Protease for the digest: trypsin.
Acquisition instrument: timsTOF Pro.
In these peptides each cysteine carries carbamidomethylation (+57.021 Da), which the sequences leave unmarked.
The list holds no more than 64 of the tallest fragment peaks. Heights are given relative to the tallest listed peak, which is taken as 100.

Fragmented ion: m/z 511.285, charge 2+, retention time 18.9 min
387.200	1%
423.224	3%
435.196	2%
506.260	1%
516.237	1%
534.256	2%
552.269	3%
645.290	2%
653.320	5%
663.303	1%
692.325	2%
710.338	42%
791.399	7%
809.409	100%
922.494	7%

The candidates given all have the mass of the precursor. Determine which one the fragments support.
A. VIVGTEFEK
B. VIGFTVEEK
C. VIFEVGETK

VIVGTEFEK, labeled A.

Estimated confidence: 99%
Explained peaks:
423.224 → y3
534.256 → y4-H2O
552.269 → y4
653.320 → y5
692.325 → y6-H2O
710.338 → y6
791.399 → y7-H2O
809.409 → y7
922.494 → y8